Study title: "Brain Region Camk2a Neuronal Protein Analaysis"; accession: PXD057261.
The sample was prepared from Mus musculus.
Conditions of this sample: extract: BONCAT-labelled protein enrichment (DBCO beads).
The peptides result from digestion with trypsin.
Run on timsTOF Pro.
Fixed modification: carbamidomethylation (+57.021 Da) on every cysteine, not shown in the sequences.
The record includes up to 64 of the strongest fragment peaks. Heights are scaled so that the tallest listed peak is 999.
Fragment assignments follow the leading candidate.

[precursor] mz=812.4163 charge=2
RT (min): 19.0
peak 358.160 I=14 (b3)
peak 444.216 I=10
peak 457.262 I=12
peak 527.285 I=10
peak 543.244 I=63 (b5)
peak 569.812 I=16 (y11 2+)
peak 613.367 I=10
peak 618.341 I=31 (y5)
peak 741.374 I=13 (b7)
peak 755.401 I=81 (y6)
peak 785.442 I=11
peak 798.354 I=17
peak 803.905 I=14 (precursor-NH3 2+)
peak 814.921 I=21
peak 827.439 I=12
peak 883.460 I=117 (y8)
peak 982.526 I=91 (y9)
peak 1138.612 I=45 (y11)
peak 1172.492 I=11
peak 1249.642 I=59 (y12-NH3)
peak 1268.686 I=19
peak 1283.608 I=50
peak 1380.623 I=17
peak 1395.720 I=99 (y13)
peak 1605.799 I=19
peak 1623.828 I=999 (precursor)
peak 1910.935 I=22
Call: DLEQGVVGAHGLLCR
Certainty: confident, 99%
Next best: none
Modified residues: only the fixed ones | Calculated monoisotopic mass: 1622.8199 Da | Intensity explained: 87% | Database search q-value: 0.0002 | Protein: Glyoxylate reductase/hydroxypyruvate reductase (Grhpr, Q91Z53) | Residues: 44-58 | Species: Mus musculus | Measured neutral mass: 1622.818 Da | Residues the ladder does not order: D1-L2, G8-A9, G11-R15